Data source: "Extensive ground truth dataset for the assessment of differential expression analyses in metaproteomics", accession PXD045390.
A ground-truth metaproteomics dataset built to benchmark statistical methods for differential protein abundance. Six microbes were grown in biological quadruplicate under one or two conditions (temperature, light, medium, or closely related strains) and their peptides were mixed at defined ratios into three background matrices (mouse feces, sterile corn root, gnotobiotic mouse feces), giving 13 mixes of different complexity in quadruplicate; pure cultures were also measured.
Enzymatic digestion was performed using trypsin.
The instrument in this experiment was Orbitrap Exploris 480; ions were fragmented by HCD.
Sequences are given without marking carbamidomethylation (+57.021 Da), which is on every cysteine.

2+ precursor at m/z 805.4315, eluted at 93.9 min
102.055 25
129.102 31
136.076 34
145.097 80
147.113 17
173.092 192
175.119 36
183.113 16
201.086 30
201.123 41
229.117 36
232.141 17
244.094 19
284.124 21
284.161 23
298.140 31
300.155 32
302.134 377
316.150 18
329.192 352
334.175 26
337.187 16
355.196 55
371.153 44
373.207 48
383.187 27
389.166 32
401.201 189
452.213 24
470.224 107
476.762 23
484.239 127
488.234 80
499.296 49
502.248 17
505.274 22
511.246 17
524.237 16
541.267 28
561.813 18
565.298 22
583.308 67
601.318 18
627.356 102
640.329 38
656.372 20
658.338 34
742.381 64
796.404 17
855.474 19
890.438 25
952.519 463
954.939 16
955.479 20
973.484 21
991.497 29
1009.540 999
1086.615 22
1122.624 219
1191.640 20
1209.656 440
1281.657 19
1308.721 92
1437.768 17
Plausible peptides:
#1 TAEVSIGPLDQGLPGR (confidence 80%)
#2 TAEVSLGPLDQGLPGR (confidence 15%)
These differ only by I and L, which have the same mass.
What each peak is, taking the likeliest candidate: [(102.055, "Imm-E"), (145.097, "a2"), (173.092, "b2"), (175.119, "y1"), (183.113, "internal SI-H2O"), (201.086, "internal AE"), (201.123, "internal SI"), (229.117, "internal EV"), (232.141, "y2"), (244.094, "internal DQ"), (284.124, "b3-H2O"), (298.140, "internal EVS-H2O"), (300.155, "internal AEV"), (302.134, "b3"), (316.150, "internal EVS"), (329.192, "y3"), (355.196, "internal SIGP"), (373.207, "a4"), (401.201, "b4"), (470.224, "b5-H2O"), (476.762, "y9^2"), (488.234, "b5"), (499.296, "y5"), (505.274, "y10^2"), (511.246, "internal PLDQG"), (561.813, "y11^2"), (583.308, "b6-H2O"), (601.318, "b6"), (627.356, "y6"), (640.329, "b7-H2O"), (658.338, "b7"), (742.381, "y7"), (952.519, "y9"), (1009.540, "y10"), (1122.624, "y11"), (1191.640, "y12-H2O"), (1209.656, "y12"), (1281.657, "b13"), (1308.721, "y13"), (1437.768, "y14")]